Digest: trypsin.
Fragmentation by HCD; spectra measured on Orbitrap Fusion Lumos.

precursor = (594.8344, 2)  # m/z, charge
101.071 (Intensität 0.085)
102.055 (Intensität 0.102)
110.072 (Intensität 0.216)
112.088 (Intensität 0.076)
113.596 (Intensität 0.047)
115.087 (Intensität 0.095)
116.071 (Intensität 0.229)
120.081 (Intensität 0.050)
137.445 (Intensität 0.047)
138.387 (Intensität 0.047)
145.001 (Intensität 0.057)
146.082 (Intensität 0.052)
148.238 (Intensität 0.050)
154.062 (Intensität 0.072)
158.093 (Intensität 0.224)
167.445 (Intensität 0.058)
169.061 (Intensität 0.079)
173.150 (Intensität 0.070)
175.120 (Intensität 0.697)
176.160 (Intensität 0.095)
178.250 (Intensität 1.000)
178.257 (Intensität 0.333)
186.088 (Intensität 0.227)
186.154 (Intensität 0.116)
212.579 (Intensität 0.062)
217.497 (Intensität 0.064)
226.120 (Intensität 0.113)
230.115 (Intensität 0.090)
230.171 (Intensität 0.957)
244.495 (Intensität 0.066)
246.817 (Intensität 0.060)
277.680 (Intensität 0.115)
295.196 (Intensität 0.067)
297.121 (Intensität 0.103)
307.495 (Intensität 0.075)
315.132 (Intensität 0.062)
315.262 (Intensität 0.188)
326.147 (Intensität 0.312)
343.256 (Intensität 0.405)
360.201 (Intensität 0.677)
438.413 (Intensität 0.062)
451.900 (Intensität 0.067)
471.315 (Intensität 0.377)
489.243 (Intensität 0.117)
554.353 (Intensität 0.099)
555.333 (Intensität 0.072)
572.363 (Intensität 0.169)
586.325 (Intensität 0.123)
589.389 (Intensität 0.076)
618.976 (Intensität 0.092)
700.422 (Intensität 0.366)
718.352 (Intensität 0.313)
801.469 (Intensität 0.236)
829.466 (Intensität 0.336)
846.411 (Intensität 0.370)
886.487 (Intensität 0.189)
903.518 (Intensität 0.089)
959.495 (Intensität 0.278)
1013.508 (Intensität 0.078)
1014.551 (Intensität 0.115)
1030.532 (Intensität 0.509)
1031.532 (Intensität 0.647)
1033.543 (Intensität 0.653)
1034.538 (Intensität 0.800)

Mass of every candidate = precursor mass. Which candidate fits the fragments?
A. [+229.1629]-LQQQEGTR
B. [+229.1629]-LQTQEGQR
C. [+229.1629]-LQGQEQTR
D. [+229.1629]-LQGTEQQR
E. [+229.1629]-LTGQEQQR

[+229.1629]-LQTQEGQR, option B.

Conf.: 99%
Annotated peaks:
175.12  y1
360.20  y3
489.24  y4
718.35  y6
846.41  y7
343.26  b1
471.32  b2
572.36  b3
700.42  b4
829.47  b5
886.49  b6
1014.55  b7
158.09  y1-NH3
554.35  b3-H2O
555.33  b3-NH3
315.26  a1
801.47  a5
586.33  p-NH3²⁺
297.12  internal QEG-H2O
315.13  internal QEG
101.07  Q immonium
102.06  E immonium
112.09  R-NH3 immonium
230.17  intact tag